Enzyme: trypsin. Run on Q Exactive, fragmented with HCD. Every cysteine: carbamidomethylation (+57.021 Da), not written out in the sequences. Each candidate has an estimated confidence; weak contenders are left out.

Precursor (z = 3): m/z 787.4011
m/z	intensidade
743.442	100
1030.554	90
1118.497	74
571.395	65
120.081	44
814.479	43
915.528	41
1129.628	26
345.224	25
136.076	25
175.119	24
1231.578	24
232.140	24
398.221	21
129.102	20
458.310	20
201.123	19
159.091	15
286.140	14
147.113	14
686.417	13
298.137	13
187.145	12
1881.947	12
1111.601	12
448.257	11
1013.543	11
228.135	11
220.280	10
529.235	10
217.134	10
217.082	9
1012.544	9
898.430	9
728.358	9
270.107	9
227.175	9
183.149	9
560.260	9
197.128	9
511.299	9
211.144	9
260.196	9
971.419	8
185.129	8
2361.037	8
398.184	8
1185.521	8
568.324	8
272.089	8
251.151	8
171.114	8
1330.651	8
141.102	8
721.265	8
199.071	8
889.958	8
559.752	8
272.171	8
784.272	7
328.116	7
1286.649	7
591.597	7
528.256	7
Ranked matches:
* FIHLGCTSSDIVDTAN[+0.9840]GLLLGR [fair]
* FIHLGCTSSDIVDTAGN[+0.9840]LLLGR [speculative]
The peaks leave doubt about the order of one residue pair.
Observed mass: 2359.181 Da
Annotation, taking the likeliest candidate: 120.081 is imm F; 171.114 is internal-LG; 175.119 is y1+; 199.071 is internal-DT-H2O; 217.082 is internal-DT; 227.175 is internal-LL; 232.140 is y2+; 251.151 is internal-IH; 286.140 is internal-N[+0.9840]GL; 345.224 is y3+; 398.221 is b3+; 458.310 is y4+; 511.299 is b4+; 559.752 is b10++; 568.324 is b5+; 571.395 is y5+; 728.358 is b6+; 743.442 is y7+; 814.479 is y8+; 898.430 is b8-H2O+; 915.528 is y9+; 1012.544 is y10-H2O+; 1013.543 is y10-H2O+ M+1; 1030.554 is y10+; 1111.601 is y11-H2O+; 1118.497 is b10+; 1129.628 is y11+; 1231.578 is b11+; 1330.651 is b12+